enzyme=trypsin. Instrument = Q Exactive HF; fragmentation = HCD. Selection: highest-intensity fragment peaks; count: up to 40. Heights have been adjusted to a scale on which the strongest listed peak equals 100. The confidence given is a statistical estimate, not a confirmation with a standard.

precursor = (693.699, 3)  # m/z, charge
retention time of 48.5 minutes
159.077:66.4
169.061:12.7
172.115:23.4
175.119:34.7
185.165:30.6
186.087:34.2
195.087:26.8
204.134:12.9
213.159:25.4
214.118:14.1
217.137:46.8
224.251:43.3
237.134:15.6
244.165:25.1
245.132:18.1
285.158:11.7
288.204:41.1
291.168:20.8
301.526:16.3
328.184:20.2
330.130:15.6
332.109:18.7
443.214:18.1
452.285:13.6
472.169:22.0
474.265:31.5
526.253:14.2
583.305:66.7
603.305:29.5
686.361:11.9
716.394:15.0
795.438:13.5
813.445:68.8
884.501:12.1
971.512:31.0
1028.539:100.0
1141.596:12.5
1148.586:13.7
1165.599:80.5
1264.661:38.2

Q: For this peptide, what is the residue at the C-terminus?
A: Arginine, symbol R.

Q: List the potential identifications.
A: TGTDDVLLVHGGTPLEGEIR
Certainty: confident

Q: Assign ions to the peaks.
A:
1028.539	y10
1165.599	b12
813.445	y7
583.305	b12^2+
159.077	b2
288.204	y2
1264.661	y12
175.119	y1
474.265	y4
971.512	y9
185.165	int VL-CO
603.305	y5
195.087	int HG
213.159	int VL
472.169	b5-H2O
328.184	int DVL
332.109	int TDD
443.214	int DDVL
330.130	int DDV
237.134	int VH
716.394	y6
526.253	int PLEGE
1148.586	y11-NH3
795.438	y15^2+

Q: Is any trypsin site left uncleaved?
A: There are none.

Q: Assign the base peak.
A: At m/z 1028.539 the ion is y10, which denotes the last 10 residues (GGTPLEGEIR), charge 1+.

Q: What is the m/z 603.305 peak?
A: At m/z 603.305 the ion is y5, which denotes the last 5 residues (EGEIR), charge 1+.

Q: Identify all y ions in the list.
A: y1, y2, y4, y5, y6, y7, y9, y10, y12 and y15.